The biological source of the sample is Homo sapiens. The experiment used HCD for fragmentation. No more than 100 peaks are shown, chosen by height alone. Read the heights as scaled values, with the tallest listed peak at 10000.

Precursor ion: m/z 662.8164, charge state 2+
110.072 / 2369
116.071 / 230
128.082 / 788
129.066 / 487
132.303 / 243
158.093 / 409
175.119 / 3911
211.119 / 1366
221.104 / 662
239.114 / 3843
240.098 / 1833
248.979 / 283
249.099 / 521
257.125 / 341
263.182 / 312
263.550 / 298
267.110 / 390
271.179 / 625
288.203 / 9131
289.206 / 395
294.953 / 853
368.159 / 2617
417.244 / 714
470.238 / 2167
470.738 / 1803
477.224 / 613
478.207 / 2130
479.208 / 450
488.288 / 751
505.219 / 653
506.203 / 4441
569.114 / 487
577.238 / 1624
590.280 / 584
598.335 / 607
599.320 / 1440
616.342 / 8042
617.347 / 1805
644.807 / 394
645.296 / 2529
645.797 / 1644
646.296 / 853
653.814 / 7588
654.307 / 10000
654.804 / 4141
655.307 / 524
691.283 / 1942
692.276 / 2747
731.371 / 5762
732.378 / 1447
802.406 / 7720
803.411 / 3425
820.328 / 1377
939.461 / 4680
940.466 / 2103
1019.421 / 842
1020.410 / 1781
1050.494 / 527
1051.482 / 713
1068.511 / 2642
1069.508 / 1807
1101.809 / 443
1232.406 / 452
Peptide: QQEHADQAEIR
Estimated probability: 0.99
Other candidates: nothing close
Modifications: none; Calculated mass: 1323.6167 Da; Mass error: +1.1 ppm; Matched intensity: 88%; Bonds covered: 9 of 10; Neutral mass: 1323.618 Da; Residues whose order the peaks leave open: none
Fragment annotation:
110.072	Imm-H
158.093	y1-NH3
175.119	y1
239.114	b2-H2O
240.098	b2-NH3
249.099	EH-H2O internal
257.125	b2
267.110	EH internal
271.179	y2-NH3
288.203	y2
289.206	y2 iso1
368.159	b3-H2O
417.244	y3
470.238	y8^2
470.738	y8^2 iso1
488.288	y4
505.219	b4-H2O
506.203	b4-NH3
577.238	b5-NH3
590.280	y10-NH3^2
598.335	y5-H2O
599.320	y5-NH3
616.342	y5
617.347	y5 iso1
653.814	parent-H2O^2
654.307	parent-NH3^2
654.804	parent-NH3^2 iso1
655.307	parent-NH3^2 iso2
691.283	b6-H2O
692.276	b6-NH3
731.371	y6
732.378	y6 iso1
802.406	y7
803.411	y7 iso1
820.328	b7-NH3
939.461	y8
940.466	y8 iso1
1019.421	b9-H2O
1020.410	b9-NH3
1050.494	y9-H2O
1051.482	y9-NH3
1068.511	y9
1069.508	y9 iso1